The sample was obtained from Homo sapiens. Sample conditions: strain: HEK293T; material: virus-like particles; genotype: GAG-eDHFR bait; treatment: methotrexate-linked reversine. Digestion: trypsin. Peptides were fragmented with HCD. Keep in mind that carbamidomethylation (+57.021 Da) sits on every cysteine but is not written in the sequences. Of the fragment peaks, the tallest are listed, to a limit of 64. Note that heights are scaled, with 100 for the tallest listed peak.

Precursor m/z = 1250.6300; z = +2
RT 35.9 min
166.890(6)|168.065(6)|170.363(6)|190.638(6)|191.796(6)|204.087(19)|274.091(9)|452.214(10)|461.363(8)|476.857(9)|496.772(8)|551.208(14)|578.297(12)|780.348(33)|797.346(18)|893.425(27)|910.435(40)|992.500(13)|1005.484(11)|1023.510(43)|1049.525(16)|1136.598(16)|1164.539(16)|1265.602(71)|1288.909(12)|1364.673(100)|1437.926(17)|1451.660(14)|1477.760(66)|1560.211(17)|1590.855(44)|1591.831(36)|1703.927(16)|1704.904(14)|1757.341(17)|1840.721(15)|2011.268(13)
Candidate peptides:
#1 DGSQYFVLLIVTDGVISDMAQTK: very strong
Chemical formula: C111H178N26O37S
Share of listed intensity explained: 69%
Backbone bonds with an ion: 12 of 22
From protein: Copine-8 (CPNE8, Q86YQ8)
Taxon: Homo sapiens
Marked peaks: 578.297 is y5, 780.348 is y7, 893.425 is y8, 992.500 is y9, 1049.525 is y10, 1164.539 is y11, 1265.602 is y12, 1364.673 is y13, 1477.760 is y14, 1590.855 is y15, 1703.927 is y16, 551.208 is b5, 797.346 is b7, 910.435 is b8, 1023.510 is b9, 1136.598 is b10, 1005.484 is b9-H2O